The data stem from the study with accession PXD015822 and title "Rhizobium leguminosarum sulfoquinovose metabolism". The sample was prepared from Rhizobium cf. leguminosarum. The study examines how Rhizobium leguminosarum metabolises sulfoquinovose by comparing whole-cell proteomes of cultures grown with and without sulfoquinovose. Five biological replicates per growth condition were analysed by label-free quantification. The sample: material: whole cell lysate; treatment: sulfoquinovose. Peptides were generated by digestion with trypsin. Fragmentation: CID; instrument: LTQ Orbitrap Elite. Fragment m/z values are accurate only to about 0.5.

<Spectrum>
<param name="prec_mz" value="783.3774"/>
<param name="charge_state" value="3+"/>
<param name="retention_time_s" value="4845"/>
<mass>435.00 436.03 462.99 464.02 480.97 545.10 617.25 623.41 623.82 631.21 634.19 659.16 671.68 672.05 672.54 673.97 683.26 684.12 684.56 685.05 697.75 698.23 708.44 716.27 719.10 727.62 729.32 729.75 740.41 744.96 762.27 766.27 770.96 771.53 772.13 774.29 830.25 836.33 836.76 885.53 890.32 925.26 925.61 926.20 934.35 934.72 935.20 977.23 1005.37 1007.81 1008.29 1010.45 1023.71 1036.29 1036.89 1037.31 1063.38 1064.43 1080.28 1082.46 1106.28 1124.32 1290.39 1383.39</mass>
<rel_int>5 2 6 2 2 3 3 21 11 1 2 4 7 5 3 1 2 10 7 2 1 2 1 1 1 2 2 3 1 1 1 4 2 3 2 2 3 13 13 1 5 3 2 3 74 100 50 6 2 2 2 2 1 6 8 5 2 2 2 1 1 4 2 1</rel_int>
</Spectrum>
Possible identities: {"EFGFPVLTDVHTAEQC(+57.02)AEVAK": "very high, 99%"}
PTMs: carbamidomethylation on C16
Calculated mass: 2347.1154 Da
Precursor mass error: -2.2 ppm
Backbone bonds with an ion: 4 of 20
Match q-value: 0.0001
Neutral mass: 2347.110 Da
Peaks accounted for: 934.72 = y17++, 934.35 = y8, 623.41 = y17+++, 836.33 = y15++ or b15++, 1036.89 = y19++, 672.05 = y12++, 925.61 = y17-H2O++